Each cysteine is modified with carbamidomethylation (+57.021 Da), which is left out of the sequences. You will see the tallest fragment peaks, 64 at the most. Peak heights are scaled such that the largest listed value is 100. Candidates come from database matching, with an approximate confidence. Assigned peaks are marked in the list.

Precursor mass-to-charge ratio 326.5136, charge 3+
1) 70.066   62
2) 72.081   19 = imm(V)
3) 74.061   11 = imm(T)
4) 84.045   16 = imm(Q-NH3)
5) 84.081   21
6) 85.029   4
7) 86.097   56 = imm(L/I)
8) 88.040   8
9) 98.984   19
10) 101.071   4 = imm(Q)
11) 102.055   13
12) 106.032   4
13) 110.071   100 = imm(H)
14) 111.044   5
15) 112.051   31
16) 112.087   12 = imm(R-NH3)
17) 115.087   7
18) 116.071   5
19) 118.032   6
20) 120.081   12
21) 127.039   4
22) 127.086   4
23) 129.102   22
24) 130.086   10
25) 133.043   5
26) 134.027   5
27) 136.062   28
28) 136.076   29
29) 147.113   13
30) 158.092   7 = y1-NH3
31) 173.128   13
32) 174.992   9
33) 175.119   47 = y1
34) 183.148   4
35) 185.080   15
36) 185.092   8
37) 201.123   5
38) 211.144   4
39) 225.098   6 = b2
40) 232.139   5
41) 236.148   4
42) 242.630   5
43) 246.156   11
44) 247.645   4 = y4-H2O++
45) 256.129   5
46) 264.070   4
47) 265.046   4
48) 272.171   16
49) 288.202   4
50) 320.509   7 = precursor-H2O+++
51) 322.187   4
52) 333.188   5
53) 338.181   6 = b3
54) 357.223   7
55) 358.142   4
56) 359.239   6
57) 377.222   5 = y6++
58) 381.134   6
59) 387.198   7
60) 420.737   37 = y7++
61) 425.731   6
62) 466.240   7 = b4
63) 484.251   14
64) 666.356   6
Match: HSLQVHTR [good, 90%]
Modified residues: none; Elemental formula: C41H68N16O12; Calculated monoisotopic mass: 976.5203 Da; Intensity explained: 41%; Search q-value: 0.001; Measured neutral mass: 976.519 Da

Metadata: This one is from Mus musculus. Conditions of this sample: genotype: wild type. Proteins were cut into peptides with trypsin. Precursors were fragmented using HCD; instrument: Q Exactive Plus.